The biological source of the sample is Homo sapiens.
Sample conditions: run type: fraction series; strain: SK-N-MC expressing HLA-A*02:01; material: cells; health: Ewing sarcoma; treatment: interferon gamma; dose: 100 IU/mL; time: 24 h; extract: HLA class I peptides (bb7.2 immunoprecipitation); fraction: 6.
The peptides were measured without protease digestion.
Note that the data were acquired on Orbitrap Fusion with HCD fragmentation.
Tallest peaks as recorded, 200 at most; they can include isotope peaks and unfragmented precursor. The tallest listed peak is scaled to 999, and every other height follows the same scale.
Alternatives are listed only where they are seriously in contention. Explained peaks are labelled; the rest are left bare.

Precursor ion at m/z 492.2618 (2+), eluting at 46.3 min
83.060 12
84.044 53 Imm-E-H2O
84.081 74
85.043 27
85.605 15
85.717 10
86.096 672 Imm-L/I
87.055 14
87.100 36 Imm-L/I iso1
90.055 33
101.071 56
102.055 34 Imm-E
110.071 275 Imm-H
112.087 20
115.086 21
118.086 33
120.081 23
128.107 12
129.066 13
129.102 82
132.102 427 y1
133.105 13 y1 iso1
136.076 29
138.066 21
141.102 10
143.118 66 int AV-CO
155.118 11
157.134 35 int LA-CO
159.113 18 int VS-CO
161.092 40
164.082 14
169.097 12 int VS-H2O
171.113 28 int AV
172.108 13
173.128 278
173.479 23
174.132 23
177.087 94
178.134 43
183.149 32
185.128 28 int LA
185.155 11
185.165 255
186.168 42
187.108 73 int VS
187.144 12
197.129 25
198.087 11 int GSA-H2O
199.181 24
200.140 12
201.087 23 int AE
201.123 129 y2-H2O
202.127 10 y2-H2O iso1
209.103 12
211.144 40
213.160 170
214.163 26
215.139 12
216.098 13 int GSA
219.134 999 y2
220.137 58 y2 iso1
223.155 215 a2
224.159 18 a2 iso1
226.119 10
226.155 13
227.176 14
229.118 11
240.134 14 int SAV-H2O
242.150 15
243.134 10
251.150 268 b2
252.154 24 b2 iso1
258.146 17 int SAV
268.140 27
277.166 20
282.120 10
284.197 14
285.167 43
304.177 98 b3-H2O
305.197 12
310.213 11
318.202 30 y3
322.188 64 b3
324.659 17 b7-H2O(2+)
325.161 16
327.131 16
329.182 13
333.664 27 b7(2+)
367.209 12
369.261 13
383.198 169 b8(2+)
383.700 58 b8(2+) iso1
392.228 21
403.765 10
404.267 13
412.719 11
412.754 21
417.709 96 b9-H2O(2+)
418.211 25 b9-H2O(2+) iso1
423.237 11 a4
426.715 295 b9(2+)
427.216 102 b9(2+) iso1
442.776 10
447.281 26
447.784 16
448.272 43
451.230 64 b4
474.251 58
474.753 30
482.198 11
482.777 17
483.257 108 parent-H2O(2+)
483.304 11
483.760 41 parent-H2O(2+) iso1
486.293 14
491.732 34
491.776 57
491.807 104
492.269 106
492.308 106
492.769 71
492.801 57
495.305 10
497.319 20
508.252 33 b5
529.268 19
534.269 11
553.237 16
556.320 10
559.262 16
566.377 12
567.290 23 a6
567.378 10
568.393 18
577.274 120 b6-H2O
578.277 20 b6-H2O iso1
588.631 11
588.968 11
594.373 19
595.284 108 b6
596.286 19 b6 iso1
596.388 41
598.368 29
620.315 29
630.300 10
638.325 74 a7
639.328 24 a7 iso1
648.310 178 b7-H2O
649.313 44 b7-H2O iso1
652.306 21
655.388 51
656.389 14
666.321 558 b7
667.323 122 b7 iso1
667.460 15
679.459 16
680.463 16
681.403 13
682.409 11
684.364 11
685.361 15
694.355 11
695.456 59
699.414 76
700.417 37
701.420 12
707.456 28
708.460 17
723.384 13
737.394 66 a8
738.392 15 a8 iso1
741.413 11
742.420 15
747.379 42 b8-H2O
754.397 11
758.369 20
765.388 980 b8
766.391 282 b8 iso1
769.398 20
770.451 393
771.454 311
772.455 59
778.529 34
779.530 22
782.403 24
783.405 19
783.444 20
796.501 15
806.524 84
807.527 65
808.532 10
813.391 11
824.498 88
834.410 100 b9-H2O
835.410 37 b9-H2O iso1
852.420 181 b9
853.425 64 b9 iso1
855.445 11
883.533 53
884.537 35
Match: HLAEGSAVSL
How sure: firm, 99%
PTMs: none; Molecular formula: C42H70N12O15; Error: +0.7 ppm; Matched intensity: 62%; Bond coverage: 8 of 9; Source protein: Ultra-long-chain fatty acid omega-hydroxylase (CYP4F22, Q6NT55); Residues: 188-197; Organism: Homo sapiens; Precursor neutral mass: 982.509 Da
Probable second peptide in the scan: VLAGRPLVSA (2+, m/z 491.81): 90.055 (y1); 177.087 (y2); 213.160 (b2); 284.197 (b3); 486.293 (y5); 497.319 (b5); 594.373 (b6); 699.414 (y7); 707.456 (b7); 770.451 (y8); 806.524 (b8); 883.533 (y9)